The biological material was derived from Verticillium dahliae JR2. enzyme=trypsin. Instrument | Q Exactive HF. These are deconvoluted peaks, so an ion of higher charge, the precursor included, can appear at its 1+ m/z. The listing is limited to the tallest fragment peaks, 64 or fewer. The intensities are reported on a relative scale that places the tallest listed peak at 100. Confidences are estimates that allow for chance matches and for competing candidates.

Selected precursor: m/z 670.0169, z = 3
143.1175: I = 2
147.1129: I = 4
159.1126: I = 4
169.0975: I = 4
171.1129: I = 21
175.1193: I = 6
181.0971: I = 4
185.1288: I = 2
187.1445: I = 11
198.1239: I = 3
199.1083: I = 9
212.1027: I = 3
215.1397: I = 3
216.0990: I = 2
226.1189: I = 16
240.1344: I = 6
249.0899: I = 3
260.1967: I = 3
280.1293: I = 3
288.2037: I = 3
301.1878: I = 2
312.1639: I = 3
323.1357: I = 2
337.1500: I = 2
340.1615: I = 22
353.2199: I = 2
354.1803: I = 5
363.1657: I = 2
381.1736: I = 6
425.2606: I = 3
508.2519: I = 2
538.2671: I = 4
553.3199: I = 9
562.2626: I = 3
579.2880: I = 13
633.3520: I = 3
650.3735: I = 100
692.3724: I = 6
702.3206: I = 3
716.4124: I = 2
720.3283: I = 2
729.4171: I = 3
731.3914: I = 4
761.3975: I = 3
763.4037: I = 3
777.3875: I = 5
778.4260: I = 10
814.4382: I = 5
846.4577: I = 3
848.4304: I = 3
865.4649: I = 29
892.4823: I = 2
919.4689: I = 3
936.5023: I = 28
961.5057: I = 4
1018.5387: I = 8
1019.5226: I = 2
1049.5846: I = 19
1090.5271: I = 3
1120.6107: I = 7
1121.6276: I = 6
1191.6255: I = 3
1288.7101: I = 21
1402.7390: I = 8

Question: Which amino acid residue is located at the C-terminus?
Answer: Arginine, symbol R.

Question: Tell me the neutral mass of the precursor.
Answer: 2007.029 Da, calculated as (m/z − 1.00728) × 3.

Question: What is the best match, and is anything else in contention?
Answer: {"(-17.03)-QAPTPQNPAALASQPGAHIR": "very strong, 99%"}

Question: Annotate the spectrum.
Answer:
- 175.1193: y1+
- 288.2037: y2+
- 425.2606: y3+
- 553.3199: y5+
- 650.3735: y6+
- 778.4260: y7+
- 865.4649: y8+
- 936.5023: y9+
- 1049.5846: y10+
- 1120.6107: y11+
- 1288.7101: y13+
- 1402.7390: y14+
- 814.4382: y16++
- 280.1293: b3+
- 381.1736: b4+
- 720.3283: b7+
- 633.3520: y6-NH3+
- 761.3975: y7-NH3+
- 848.4304: y8-NH3+
- 919.4689: y9-NH3+
- 363.1657: b4-H2O+
- 702.3206: b7-H2O+
- 169.0975: int(AP)
- 171.1129: int(PT-CO)
- 181.0971: int(PT-H2O)
- 185.1288: int(AL)
- 198.1239: int(PQ-CO)
- 199.1083: int(PT)
- 212.1027: int(NP)
- 216.0990: int(SQ)
- 226.1189: int(PQ)
- 240.1344: int(PAA)
- 340.1615: int(PQN)
- 353.2199: int(PAAL)
- 508.2519: int(PQNPA)
- 579.2880: int(PQNPAA)

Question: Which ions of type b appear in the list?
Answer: b3, b4 and b7.

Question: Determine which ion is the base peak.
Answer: At m/z 650.3735: y6+, corresponding to the last 6 residues (PGAHIR), charge 1+.

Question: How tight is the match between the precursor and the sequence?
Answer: The error is +0.1 ppm, given a calculated m/z of 670.0168.

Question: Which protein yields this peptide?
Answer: MIF4G domain-containing protein (VDGE_06653, A0A444RVR0), residues 208 to 227; the same sequence is also encoded elsewhere (other genes: 1).